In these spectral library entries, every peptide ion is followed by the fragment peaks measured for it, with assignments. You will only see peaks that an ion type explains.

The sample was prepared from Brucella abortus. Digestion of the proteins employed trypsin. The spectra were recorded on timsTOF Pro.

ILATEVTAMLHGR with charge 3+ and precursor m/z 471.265
mz: 307.164 | i: 6 | ann: y5 2+
mz: 369.200 | i: 38 | ann: y3
mz: 393.207 | i: 7 | ann: y7 2+
mz: 482.284 | i: 33 | ann: y4
mz: 510.292 | i: 7 | ann: b5-H2O
mz: 557.787 | i: 6 | ann: y10 2+
mz: 613.322 | i: 58 | ann: y5
mz: 684.362 | i: 100 | ann: y6
mz: 767.403 | i: 12 | ann: y7-H2O
mz: 785.414 | i: 48 | ann: y7
mz: 884.478 | i: 52 | ann: y8
mz: 1013.521 | i: 26 | ann: y9
mz: 1185.603 | i: 18 | ann: y11
Estimated probability: 99%

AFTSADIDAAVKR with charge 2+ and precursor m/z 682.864
mz: 219.113 | i: 3 | ann: b2
mz: 274.102 | i: 4 | ann: internal SAD
mz: 302.148 | i: 7 | ann: b3-H2O
mz: 303.216 | i: 10 | ann: y2
mz: 320.157 | i: 6 | ann: b3
mz: 375.152 | i: 10 | ann: internal TSAD
mz: 389.181 | i: 10 | ann: b4-H2O
mz: 402.283 | i: 10 | ann: y3
mz: 460.220 | i: 12 | ann: b5-H2O
mz: 473.318 | i: 11 | ann: y4
mz: 527.329 | i: 3 | ann: y5-NH3
mz: 544.355 | i: 35 | ann: y5
mz: 575.241 | i: 8 | ann: b6-H2O
mz: 593.258 | i: 12 | ann: b6
mz: 642.356 | i: 4 | ann: y6-NH3
mz: 647.342 | i: 8 | ann: y12 2+
mz: 647.848 | i: 10 | ann: y12 2+ isotope
mz: 659.382 | i: 53 | ann: y6
mz: 706.333 | i: 3 | ann: b7
mz: 772.465 | i: 40 | ann: y7
mz: 887.493 | i: 64 | ann: y8
mz: 958.532 | i: 18 | ann: y9
mz: 1045.563 | i: 76 | ann: y10
mz: 1128.595 | i: 17 | ann: y11-H2O
mz: 1146.613 | i: 56 | ann: y11
mz: 1364.717 | i: 100 | ann: parent
Estimated probability: 99%

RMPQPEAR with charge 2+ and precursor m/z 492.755
mz: 246.154 | i: 3 | ann: y2
mz: 288.152 | i: 2 | ann: b2
mz: 455.221 | i: 5 | ann: y4-NH3
mz: 483.753 | i: 1 | ann: parent-H2O 2+
mz: 697.354 | i: 8 | ann: y6
mz: 711.366 | i: 6 | ann: a6
mz: 739.361 | i: 5 | ann: b6
mz: 810.388 | i: 4 | ann: b7
mz: 828.413 | i: 1 | ann: y7
mz: 984.504 | i: 100 | ann: parent
Estimated probability: 98%

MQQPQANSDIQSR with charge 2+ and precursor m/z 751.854
mz: 232.109 | i: 5 | ann: a2
mz: 260.107 | i: 17 | ann: b2
mz: 388.166 | i: 31 | ann: b3
mz: 390.209 | i: 5 | ann: y3
mz: 501.243 | i: 6 | ann: y9-NH3 2+
mz: 558.276 | i: 32 | ann: y10 2+
mz: 618.327 | i: 6 | ann: y5
mz: 686.336 | i: 6 | ann: y12 2+
mz: 781.329 | i: 4 | ann: b7-NH3
mz: 819.388 | i: 23 | ann: y7
mz: 890.447 | i: 11 | ann: y8
mz: 1115.539 | i: 100 | ann: y10
mz: 1225.592 | i: 29 | ann: y11-H2O
mz: 1243.604 | i: 32 | ann: y11
Estimated probability: 99%